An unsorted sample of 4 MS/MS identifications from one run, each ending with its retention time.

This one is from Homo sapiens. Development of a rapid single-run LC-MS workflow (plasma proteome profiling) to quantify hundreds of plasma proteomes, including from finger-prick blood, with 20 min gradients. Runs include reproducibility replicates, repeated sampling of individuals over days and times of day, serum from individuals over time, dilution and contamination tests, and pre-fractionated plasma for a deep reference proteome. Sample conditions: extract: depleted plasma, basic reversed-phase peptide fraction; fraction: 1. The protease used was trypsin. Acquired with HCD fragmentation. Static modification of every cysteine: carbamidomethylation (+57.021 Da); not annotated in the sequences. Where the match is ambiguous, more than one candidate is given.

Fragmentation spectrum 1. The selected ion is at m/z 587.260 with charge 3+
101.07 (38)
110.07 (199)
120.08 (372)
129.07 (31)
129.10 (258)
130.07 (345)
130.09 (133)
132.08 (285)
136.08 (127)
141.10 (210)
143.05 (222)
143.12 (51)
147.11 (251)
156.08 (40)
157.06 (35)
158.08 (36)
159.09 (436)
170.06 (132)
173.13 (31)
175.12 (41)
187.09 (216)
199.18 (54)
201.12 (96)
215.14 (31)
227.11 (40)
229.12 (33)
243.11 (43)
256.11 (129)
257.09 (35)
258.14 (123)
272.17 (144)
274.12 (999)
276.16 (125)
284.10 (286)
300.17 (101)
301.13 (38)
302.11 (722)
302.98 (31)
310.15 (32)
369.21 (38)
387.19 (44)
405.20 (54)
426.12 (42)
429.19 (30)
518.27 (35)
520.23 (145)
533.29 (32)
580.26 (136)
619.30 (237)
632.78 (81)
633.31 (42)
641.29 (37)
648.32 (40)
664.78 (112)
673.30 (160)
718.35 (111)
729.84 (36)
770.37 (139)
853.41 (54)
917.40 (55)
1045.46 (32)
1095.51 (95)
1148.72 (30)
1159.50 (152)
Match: DWIWNQM[Oxidation]HIDEEK
Confidence: 99%
Ions assigned:
274.12 → a(2)
302.11 → b(2)
159.09 → immonium W
284.10 → b(2)-18
129.10 → y(1)-18
147.11 → y(1)
110.07 → immonium H
673.30 → y(10)^2
1159.50 → y(9)
520.23 → y(4)
272.17 → internal WI-28
770.37 → y(6)
580.26 → y(9)^2
130.09 → y(1)-17
276.16 → y(2)
258.14 → y(2)-18
664.78 → y(10)-17^2
300.17 → internal WI
201.12 → internal ID-28
1095.51 → y(9)-64
917.40 → y(7)
853.41 → y(7)-64
405.20 → y(3)
387.19 → y(3)-18
243.11 → internal NQ
633.31 → y(5)
101.07 → immonium Q
301.13 → internal WN
641.29 → y(10)-64^2
729.84 → y(11)^2
229.12 → internal ID
1045.46 → y(8)
429.19 → internal WNQ
RT (min): 82.2

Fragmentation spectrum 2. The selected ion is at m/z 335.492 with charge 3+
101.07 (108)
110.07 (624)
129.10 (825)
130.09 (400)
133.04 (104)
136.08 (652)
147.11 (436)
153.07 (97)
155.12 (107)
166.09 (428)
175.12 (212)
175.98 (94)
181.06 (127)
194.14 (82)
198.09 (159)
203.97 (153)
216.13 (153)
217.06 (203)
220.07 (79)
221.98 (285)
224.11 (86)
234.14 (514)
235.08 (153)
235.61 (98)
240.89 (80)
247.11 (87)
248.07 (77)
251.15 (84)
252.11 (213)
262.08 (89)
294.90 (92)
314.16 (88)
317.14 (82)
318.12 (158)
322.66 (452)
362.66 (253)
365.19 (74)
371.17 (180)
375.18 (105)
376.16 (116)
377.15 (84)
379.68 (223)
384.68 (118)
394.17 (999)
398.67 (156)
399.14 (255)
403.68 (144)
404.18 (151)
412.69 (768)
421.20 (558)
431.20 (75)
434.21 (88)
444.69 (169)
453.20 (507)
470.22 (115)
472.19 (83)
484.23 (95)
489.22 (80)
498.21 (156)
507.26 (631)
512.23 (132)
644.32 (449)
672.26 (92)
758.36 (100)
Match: VM[Oxidation]NHICSK
Confidence: 99%
Ions assigned:
394.17 → y(3)
129.10 → y(1)-18
507.26 → y(4)
110.07 → immonium H
421.20 → y(7)-64^2
234.14 → y(2)
453.20 → y(7)^2
322.66 → y(5)^2
644.32 → y(5)
147.11 → y(1)
130.09 → y(1)-17
399.14 → internal M[Oxidation]NH
379.68 → y(6)^2
252.11 → internal NH
371.17 → y(6)-17^2
444.69 → y(7)-17^2
498.21 → b(4)
216.13 → y(2)-18
512.23 → internal M[Oxidation]NHI
376.16 → y(3)-18
470.22 → a(4)
133.04 → immonium C(cam)
758.36 → y(6)
262.08 → internal M[Oxidation]N
314.16 → p-64^3
434.21 → b(4)-64
247.11 → b(2)
224.11 → internal NH-28
251.15 → internal HI
377.15 → y(3)-17
220.07 → internal CS-28
248.07 → internal CS
365.19 → internal NHI
RT (min): 11.3

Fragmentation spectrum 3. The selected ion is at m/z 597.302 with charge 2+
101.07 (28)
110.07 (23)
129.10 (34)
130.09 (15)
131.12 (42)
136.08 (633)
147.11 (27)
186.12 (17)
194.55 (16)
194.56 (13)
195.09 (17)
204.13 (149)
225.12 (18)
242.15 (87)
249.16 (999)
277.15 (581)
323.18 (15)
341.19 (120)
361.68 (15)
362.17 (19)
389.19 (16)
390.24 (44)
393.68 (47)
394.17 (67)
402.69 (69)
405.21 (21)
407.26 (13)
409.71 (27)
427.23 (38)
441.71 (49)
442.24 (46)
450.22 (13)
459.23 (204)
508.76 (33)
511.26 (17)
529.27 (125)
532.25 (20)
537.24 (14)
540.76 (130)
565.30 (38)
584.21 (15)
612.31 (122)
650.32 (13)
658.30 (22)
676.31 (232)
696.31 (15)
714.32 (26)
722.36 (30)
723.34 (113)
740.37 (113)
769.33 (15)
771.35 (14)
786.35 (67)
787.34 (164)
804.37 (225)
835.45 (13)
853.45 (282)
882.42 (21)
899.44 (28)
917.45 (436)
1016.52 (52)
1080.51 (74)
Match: LYLQM[Oxidation]STHGK
Confidence: 99%
Ions assigned:
249.16 → a(2)
136.08 → immonium Y
277.15 → b(2)
917.45 → y(8)
853.45 → y(8)-64
676.31 → y(6)
804.37 → y(7)
459.23 → y(8)^2
787.34 → y(7)-17
204.13 → y(2)
540.76 → y(9)^2
529.27 → y(5)
612.31 → y(6)-64
341.19 → y(3)
740.37 → y(7)-64
242.15 → internal LQ
1080.51 → y(9)
402.69 → y(7)^2
786.35 → y(7)-18
394.17 → y(7)-17^2
1016.52 → y(9)-64
393.68 → y(7)-18^2
442.24 → y(4)
390.24 → b(3)
565.30 → p-64^2
427.23 → y(8)-64^2
129.10 → y(1)-18
508.76 → y(9)-64^2
899.44 → y(8)-18
101.07 → immonium Q
147.11 → y(1)
110.07 → immonium H
658.30 → y(6)-18
405.21 → internal YLQ
532.25 → y(9)-17^2
186.12 → y(2)-18
195.09 → internal HG
511.26 → y(5)-18
389.19 → internal LQM[Oxidation]
130.09 → y(1)-17
323.18 → y(3)-18
450.22 → y(8)-18^2
RT (min): 33.6

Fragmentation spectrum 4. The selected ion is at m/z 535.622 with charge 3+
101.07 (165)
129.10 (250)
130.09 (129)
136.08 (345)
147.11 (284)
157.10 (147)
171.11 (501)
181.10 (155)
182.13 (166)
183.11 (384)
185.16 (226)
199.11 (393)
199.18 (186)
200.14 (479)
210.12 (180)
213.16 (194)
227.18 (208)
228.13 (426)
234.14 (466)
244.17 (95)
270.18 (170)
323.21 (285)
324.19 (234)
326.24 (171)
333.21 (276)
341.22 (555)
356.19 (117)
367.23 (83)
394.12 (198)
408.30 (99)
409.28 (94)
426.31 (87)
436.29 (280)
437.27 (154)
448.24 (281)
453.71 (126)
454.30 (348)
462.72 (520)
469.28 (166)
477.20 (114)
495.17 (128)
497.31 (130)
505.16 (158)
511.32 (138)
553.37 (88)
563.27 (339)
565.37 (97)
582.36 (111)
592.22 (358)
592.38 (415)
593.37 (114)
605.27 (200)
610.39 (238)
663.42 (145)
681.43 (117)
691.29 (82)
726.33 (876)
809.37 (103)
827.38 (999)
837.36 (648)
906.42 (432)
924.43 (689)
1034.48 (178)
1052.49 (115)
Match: QVLLVGAPTYDDVSK
Confidence: 99%
Ions assigned:
827.38 → y(7)
726.33 → y(6)
924.43 → y(8)
341.22 → b(3)
462.72 → y(8)^2
171.11 → internal PT-28
200.14 → a(2)
234.14 → y(2)
906.42 → y(8)-18
228.13 → b(2)
592.38 → b(6)-18
199.11 → internal PT
592.22 → internal PTYDD
454.30 → b(4)
136.08 → immonium Y
563.27 → y(5)
323.21 → b(3)-18
147.11 → y(1)
448.24 → y(4)
436.29 → b(4)-18
333.21 → y(3)
129.10 → y(1)-18
610.39 → b(6)
324.19 → b(3)-17
185.16 → internal VL-28
227.18 → internal LL
394.12 → internal YDD
213.16 → internal VL
199.18 → internal LL-28
210.12 → b(2)-18
1034.48 → y(10)-18
326.24 → internal VLL
270.18 → internal LVG
101.07 → a(1)
181.10 → internal PT-18
437.27 → b(4)-17
157.10 → internal VG
663.42 → b(7)-18
130.09 → y(1)-17
495.17 → internal TYDD
453.71 → y(8)-18^2
681.43 → b(7)
1052.49 → y(10)
477.20 → internal PTYD
809.37 → y(7)-18
553.37 → b(5)
426.31 → a(4)
691.29 → internal PTYDDV
RT (min): 86.7